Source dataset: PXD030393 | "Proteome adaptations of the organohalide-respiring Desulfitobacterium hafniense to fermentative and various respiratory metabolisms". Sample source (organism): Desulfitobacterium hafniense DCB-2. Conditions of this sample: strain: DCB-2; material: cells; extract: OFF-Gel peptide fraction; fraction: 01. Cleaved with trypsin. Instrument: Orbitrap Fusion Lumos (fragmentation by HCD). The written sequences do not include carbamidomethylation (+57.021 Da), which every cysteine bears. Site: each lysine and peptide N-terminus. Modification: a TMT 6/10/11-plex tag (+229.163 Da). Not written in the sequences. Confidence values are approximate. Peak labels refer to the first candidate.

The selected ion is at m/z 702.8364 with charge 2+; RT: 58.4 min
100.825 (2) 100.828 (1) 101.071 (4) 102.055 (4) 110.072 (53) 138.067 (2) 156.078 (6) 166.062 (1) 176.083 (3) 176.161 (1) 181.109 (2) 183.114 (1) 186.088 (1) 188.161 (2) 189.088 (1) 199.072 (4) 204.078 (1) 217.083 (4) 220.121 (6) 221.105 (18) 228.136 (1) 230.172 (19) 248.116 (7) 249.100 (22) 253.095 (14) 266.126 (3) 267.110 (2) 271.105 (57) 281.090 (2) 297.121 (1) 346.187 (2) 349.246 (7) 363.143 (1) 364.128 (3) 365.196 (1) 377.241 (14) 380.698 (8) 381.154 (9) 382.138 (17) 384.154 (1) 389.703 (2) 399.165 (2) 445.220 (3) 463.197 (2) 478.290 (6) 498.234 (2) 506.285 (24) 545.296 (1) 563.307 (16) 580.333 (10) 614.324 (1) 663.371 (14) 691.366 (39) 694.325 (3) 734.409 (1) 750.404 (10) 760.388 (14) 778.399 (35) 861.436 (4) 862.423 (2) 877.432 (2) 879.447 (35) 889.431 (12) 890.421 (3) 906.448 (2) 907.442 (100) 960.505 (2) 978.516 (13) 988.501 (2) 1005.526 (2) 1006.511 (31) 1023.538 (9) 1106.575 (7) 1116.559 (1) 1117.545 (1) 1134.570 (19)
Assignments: [(271.105, "y2"), (399.165, "y3"), (498.234, "y4"), (377.241, "b1"), (506.285, "b2"), (563.307, "b3"), (691.366, "b4"), (778.399, "b5"), (907.442, "b6"), (1006.511, "b7"), (1134.570, "b8"), (253.095, "y2-H2O"), (381.154, "y3-H2O"), (382.138, "y3-NH3"), (545.296, "b3-H2O"), (760.388, "b5-H2O"), (889.431, "b6-H2O"), (890.421, "b6-NH3"), (988.501, "b7-H2O"), (1116.559, "b8-H2O"), (1117.545, "b8-NH3"), (349.246, "a1"), (478.290, "a2"), (663.371, "a4"), (750.404, "a5"), (879.447, "a6"), (978.516, "a7"), (1106.575, "a8"), (694.325, "precursor-NH3(2+)"), (186.088, "internal-GQ"), (189.088, "internal-SE-CO"), (199.072, "internal-SE-H2O"), (217.083, "internal-SE"), (228.136, "internal-VQ"), (266.126, "internal-QH"), (365.196, "internal-VQH"), (101.071, "immonium Q"), (102.055, "immonium E"), (110.072, "immonium H"), (230.172, "intact tag")]
First choice: FEGQSEVQHD
Probability correct: 99%
Modifications: only the fixed ones; Formula: C57[13C]4H90N15[15N]O22; Theoretical neutral mass: 1403.6520 Da; Intensity explained: 81%; Order taken from the database: H9-D10